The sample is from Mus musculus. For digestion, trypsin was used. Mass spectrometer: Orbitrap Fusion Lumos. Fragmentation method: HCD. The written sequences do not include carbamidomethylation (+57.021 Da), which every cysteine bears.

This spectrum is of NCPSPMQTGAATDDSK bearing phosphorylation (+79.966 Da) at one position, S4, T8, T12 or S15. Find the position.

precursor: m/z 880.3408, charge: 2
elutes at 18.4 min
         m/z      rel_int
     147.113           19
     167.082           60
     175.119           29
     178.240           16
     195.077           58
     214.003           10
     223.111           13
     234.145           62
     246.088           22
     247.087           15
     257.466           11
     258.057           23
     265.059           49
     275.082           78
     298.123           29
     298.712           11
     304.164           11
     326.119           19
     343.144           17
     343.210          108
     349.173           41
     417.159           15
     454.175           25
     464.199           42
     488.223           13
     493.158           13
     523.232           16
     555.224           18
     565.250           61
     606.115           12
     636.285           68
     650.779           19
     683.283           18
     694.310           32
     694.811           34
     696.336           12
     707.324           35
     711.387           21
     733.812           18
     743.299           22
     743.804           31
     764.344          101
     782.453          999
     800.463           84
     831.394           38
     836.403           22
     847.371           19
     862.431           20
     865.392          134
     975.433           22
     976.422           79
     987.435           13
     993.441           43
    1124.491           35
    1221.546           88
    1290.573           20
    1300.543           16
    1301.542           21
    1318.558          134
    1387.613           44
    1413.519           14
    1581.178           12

The modification is placed on S4, which gives NCPS[Phospho]PMQTGAATDDSK. Looking at y9 at 865.392, y11 at 1124.491 and y12 at 1221.546, the match is with S4, not with T8. The assignment to S4 agrees with y8 at 764.344, y9 at 865.392 and y12 at 1221.546, while the assignment to T12 does not. Localization to S4 is in line with y8 at 764.344, y9 at 865.392 and y12 at 1221.546; localization to S15 is not.

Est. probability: 0.99
Assignments: {"865.392": "y9", "764.344": "y8", "1221.546": "y12", "976.422": "y10-NH3", "275.082": "b2", "636.285": "y6", "234.145": "y2", "565.250": "y5", "1387.613": "y14-H3PO4", "464.199": "y4", "349.173": "y3", "1124.491": "y11", "707.324": "y7", "694.811": "y14-H3PO4++ isotope", "694.310": "y14-H3PO4++", "743.804": "y14++ isotope", "258.057": "b2-NH3", "743.299": "y14++", "975.433": "y10-H2O", "1290.573": "y13-H3PO4", "147.113": "y1", "247.087": "a2", "488.223": "y10-H2O++"}